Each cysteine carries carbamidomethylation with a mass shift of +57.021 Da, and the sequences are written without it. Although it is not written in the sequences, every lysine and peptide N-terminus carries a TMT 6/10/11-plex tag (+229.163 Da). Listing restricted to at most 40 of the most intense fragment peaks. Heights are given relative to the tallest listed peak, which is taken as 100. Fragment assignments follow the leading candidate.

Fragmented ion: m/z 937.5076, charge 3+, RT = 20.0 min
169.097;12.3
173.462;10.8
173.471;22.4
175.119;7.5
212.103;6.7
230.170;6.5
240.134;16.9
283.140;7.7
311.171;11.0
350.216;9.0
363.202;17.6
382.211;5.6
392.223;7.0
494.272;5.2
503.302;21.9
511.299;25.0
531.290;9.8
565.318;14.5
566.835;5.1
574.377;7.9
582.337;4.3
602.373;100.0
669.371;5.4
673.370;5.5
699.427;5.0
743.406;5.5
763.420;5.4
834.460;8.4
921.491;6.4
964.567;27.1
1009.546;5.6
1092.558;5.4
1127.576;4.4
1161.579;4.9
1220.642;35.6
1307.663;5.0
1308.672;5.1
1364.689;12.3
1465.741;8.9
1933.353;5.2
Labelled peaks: y1 = 175.119, y5 = 511.299, y6 = 582.337, y7 = 669.371, y11 = 1009.546, y13 = 1220.642, y14 = 1307.663, y15 = 1364.689, y16 = 1465.741, b3 = 503.302, b4 = 602.373, b5 = 699.427, b8 = 964.567, y5-NH3 = 494.272, y6-NH3 = 565.318, y10-NH3 = 921.491, a4 = 574.377, internal PA = 169.097, internal PN = 212.103, internal APA = 240.134, internal PNA = 283.140, internal APAA = 311.171, internal PPPA = 363.202, internal PAAAA = 382.211, internal PPPAPA = 531.290, cleaved tag = 230.170, y14 iso1 = 1308.672
Proposed peptide: TTAVPPPAPAAAATGSPNAPTASAPPAAR
Estimated confidence: 0.90
PTMs: only the fixed ones
Molecular formula: C120[13C]4H201N34[15N]O39
Precursor error: +3.0 ppm
Backbone bonds with an ion: 13 of 28
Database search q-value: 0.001
From protein: Uncharacterized protein (CTHT_0023170, G0S4Q6)
Location: 36-64
Taxon: Chaetomium thermophilum

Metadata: Origin (species): Thermochaetoides thermophila. Recorded for this sample: strain: CGMCC 3.17990; material: mycelium; medium: CCM medium; time: 3 days growth; temperature: 30, 50 and 55 °C mixed in one TMT set; fraction: 3. The digestion used trypsin. Instrument = Q Exactive Plus; fragmentation = HCD.